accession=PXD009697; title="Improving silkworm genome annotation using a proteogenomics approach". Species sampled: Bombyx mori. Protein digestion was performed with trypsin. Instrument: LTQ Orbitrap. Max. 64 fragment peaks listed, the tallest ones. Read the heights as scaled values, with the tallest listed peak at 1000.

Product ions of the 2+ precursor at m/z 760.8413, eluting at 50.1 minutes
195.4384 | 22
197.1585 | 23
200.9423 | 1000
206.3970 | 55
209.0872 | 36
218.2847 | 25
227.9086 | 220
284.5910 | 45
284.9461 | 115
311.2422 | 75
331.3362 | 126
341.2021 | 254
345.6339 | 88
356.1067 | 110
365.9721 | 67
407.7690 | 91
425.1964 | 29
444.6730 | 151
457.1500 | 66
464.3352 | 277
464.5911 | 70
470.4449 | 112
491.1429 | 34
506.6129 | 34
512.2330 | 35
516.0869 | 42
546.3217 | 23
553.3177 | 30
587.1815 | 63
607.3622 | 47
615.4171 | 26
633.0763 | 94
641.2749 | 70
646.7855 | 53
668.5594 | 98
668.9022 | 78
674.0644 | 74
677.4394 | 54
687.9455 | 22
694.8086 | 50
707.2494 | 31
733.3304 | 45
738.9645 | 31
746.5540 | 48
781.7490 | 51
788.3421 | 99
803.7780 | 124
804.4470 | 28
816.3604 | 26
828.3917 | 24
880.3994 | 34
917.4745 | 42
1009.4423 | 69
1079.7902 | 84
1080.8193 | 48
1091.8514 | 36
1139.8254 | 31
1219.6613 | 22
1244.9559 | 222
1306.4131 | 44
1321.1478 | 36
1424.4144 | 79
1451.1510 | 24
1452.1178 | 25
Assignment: no peptide assigned